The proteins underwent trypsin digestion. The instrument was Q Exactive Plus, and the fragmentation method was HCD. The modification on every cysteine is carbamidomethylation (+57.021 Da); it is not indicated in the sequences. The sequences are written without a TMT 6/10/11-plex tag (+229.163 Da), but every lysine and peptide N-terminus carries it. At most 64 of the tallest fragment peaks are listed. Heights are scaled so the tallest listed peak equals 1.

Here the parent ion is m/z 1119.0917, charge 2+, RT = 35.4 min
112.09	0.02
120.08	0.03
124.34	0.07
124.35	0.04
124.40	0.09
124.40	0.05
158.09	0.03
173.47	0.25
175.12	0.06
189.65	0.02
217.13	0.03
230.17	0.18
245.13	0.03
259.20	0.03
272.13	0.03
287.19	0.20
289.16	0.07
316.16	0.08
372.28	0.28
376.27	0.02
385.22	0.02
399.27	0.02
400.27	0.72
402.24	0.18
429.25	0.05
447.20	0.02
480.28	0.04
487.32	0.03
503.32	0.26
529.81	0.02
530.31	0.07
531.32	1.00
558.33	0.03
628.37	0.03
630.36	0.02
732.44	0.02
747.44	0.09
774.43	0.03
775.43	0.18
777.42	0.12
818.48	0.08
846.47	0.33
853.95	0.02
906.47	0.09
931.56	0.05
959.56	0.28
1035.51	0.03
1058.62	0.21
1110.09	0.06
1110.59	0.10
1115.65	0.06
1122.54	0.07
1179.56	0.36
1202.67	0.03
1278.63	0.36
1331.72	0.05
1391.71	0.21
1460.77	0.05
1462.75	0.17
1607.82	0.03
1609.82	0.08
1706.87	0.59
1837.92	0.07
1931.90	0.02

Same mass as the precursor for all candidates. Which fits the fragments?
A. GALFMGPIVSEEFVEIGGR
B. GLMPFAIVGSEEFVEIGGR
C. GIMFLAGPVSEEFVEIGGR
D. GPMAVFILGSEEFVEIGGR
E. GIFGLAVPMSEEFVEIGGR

B fits best.

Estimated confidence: 99%
Peak identities: 531.32 b3, 400.27 b2, 1278.63 y12, 1179.56 y11, 846.47 b6, 372.28 a2, 959.56 b7, 503.32 a3, 1058.62 b8, 1391.71 y13, 287.19 b1, 230.17 intact tag, 775.43 b5, 402.24 y4, 1462.75 y14, 777.42 y7, 1110.59 precursor-NH3++, 906.47 y8, 747.44 a5, 818.48 a6, 316.16 internal PFA, 1609.82 y15, 289.16 y3, 1122.54 y10, 1837.92 y17, 1110.09 precursor-H2O++, 175.12 y1, 1115.65 b9, 429.25 internal PFAI, 931.56 a7, 1460.77 b12, 1331.72 b11, 1035.51 y9, 1607.82 b13, 245.13 internal PF, 259.20 a1, 120.08 immonium F, 1202.67 b10, 628.37 b4, 217.13 internal PF-CO, 272.13 y3-NH3, 158.09 y1-NH3, 447.20 internal MPFA, 630.36 y6, 385.22 y4-NH3, 853.95 y16++, 112.09 immonium R-NH3